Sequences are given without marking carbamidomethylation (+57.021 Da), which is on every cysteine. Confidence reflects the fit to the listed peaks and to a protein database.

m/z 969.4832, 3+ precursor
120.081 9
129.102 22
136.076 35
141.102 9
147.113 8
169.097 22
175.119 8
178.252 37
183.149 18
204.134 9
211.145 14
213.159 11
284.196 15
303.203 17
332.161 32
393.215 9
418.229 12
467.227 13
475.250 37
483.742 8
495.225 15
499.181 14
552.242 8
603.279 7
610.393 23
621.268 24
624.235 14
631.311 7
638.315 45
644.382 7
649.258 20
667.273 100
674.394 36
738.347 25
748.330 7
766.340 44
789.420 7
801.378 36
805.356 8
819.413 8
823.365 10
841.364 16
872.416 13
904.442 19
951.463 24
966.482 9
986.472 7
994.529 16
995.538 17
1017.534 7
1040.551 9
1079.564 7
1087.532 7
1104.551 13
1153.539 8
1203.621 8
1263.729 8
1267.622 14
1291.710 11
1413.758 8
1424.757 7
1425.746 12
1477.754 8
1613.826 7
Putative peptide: AYKPAIAYDCIYPLYSIDDPALM[Oxidation]VK [high, 90%]
Mass error: -0.1 ppm
Matched intensity: 22%
Bond coverage: 11 of 24
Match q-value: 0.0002
Neutral mass: 2905.428 Da
Matched peaks: y1 +K 147.11 | y3 +M[Oxidation]V 393.22 | y6 +PAL 674.39 | y7 +D 789.42 | y8 +D 904.44 | y9 +I 1017.53 | y10 +S 1104.55 | y11 +Y 1267.62 | y13 +PL 1477.75 | b6 644.38 | b10 1153.54 | y1-18 129.10 | y6-64 610.39 | y10-17 1087.53 | y11-64 1203.62 | y13-64 1413.76 | imm. Y 136.08

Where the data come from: Organism(s): Moorella thermoacetica ATCC 39073. For digestion, trypsin was used. MS instrument: Orbitrap Fusion Lumos | fragmentation: HCD.